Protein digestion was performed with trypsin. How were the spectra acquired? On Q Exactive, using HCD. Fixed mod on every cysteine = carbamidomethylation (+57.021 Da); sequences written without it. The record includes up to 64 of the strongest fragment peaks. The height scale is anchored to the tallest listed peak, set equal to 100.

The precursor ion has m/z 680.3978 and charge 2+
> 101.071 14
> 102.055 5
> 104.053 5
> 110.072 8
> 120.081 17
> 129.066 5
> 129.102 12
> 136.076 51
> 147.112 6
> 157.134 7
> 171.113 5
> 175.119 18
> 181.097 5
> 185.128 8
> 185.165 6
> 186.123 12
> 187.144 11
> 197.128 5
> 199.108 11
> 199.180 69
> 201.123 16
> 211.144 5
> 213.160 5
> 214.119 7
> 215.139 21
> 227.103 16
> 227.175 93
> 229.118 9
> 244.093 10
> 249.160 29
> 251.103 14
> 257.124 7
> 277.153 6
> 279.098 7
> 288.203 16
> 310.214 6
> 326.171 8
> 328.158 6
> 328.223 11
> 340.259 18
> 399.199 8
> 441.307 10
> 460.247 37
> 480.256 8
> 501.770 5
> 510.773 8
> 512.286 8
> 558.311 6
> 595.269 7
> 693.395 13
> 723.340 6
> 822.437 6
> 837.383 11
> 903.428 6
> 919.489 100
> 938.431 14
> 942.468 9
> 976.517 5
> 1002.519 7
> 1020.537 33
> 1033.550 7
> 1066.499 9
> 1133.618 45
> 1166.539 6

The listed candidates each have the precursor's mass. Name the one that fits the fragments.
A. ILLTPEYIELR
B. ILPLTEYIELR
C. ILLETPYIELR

A (ILLTPEYIELR). Counting the matched b and y ions gives 12 for A, 6 for B and 8 for C.

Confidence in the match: 99%
Marked peaks:
mz,ion
102.055,imm(E)
136.076,imm(Y)
171.113,int. TP-CO
175.119,y1
181.097,int. TP-H2O
187.144,int. LT-CO
197.128,int. LT-H2O
199.108,int. TP
199.180,a2
215.139,int. LT
227.103,int. PE
227.175,b2
249.160,int. YI-CO
277.153,int. YI
288.203,y2
310.214,int. LLT-H2O
328.223,int. LLT
340.259,b3
441.307,b4
460.247,y7^2+
501.770,y8-H2O^2+
510.773,y8^2+
558.311,y9-H2O^2+
693.395,y5
822.437,y6
919.489,y7
1002.519,y8-H2O
1020.537,y8
1133.618,y9